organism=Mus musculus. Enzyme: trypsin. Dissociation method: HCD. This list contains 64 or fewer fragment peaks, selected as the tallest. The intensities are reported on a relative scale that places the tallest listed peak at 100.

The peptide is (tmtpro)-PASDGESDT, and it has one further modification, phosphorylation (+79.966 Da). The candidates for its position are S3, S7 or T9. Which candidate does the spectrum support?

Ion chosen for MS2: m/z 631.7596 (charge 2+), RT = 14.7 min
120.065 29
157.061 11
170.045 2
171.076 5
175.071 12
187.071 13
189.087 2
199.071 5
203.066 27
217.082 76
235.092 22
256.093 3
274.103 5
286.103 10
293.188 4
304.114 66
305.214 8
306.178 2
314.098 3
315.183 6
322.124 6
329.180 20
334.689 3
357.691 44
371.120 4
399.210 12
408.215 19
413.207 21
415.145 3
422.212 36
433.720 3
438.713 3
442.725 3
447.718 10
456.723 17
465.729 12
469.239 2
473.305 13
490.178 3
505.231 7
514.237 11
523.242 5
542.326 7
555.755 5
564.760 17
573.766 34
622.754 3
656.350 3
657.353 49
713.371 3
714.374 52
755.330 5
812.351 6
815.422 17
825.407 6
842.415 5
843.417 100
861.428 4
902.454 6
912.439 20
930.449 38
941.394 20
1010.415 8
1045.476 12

Fits S3, not S7: y3 at 322.124, b5 at 812.351 and b6 at 941.394. With the modification on S3 there is a fit to y1 at 120.065, y2 at 235.092 and b6 at 941.394; with it on T9 there is not. The residue carrying it is S3: (tmtpro)-PAS(ph)DGESDT.

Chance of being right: 99%
Assigned peaks:
120.065 y1
235.092 y2
322.124 y3
473.305 b2
755.330 b4
812.351 b5
941.394 b6
217.082 y2-H2O
304.114 y3-H2O
490.178 y5-H2O
542.326 b3-H3PO4
657.353 b4-H3PO4
714.374 b5-H3PO4
843.417 b6-H3PO4
930.449 b7-H3PO4
1010.415 b7-H2O
1045.476 b8-H3PO4
622.754 precursor-H2O++
175.071 internal-SD-CO
187.071 internal-GE
203.066 internal-SD
256.093 internal-GES-H2O
274.103 internal-GES
305.214 intact tag